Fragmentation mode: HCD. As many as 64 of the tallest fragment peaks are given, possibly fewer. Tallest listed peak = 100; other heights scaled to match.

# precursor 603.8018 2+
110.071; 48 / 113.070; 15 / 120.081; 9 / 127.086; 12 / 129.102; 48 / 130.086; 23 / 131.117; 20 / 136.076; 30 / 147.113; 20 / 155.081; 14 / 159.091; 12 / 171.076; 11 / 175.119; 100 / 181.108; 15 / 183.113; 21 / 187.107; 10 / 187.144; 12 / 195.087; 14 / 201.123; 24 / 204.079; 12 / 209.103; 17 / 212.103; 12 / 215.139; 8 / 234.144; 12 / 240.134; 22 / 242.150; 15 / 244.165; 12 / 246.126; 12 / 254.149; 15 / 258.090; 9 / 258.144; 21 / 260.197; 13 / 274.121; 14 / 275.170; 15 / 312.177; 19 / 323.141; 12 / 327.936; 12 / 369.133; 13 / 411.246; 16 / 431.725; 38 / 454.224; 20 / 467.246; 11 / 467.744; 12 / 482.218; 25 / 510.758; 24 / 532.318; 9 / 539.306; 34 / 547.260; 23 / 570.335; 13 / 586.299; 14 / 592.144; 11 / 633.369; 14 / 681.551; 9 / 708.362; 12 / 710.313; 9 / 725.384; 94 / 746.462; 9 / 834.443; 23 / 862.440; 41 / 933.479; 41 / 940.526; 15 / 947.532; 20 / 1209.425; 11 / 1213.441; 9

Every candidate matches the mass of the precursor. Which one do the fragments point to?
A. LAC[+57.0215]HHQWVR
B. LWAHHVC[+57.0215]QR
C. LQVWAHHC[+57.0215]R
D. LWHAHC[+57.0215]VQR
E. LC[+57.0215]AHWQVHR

LC[+57.0215]AHWQVHR, candidate E. The counts of b and y ions that match are 6 for A, 3 for B, 3 for C, 3 for D and 12 for E.

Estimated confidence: 0.99
Labelled peaks:
110.071  immonium H
159.091  immonium W
175.119  y(1)
181.108  AH-CO internal
209.103  AH internal
246.126  a(2)
274.121  b(2)
312.177  y(2)
369.133  C[+57.0215]AH internal
411.246  y(3)
431.725  y(6)²⁺
454.224  a(4)
467.246  y(7)²⁺
467.744  y(7)²⁺ iso1
482.218  b(4)
539.306  y(4)
547.260  y(8)²⁺
708.362  y(5)-NH3
725.384  y(5)
862.440  y(6)
933.479  y(7)